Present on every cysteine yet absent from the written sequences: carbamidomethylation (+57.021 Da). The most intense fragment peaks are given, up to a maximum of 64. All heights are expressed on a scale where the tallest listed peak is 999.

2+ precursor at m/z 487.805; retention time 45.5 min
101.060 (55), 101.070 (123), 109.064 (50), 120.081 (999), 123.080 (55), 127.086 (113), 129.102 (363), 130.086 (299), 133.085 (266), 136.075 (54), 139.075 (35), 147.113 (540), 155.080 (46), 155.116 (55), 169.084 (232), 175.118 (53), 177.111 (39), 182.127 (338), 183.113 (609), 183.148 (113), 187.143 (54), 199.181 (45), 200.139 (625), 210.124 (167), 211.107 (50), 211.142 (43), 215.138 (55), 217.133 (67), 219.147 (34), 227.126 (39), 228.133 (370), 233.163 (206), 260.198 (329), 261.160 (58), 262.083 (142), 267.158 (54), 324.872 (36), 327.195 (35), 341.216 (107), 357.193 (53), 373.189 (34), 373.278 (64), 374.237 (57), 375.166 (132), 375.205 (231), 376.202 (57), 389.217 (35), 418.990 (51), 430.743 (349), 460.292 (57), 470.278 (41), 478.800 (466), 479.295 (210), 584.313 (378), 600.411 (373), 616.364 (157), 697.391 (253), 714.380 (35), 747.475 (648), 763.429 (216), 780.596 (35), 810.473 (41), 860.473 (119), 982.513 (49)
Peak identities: 147.113 [y1]; 260.198 [y2]; 373.278 [y3]; 600.411 [y5]; 747.475 [y6]; 374.237 [y6^2]; 228.133 [b2]; 375.205 [b3]; 129.102 [y1-H2O]; 130.086 [y1-NH3]; 210.124 [b2-H2O]; 211.107 [b2-NH3]; 357.193 [b3-H2O]; 470.278 [b4-H2O]; 584.313 [b5-H2O]; 697.391 [b6-H2O]; 810.473 [b7-H2O]; 101.070 [a1]; 200.139 [a2]; 478.800 [prec-H2O^2]; 479.295 [prec-NH3^2]; 233.163 [internal FI-CO]; 261.160 [internal FI]; 341.216 [internal INI]; 120.081 [immonium F]
Assignment: QVFINILK
Probability correct: 0.80
Runners-up: QVFINIIK (0.10); QVFINLIK (0.10)
The sequence fits with Ile and with Leu.
Observed mass: 973.595 Da

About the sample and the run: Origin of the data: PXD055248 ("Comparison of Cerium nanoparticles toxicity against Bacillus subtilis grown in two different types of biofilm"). The biological source of the sample is Bacillus subtilis. Conditions of this sample: strain: NCIB3610. The digesting enzyme was trypsin. The experiment used Q Exactive as its mass spectrometer.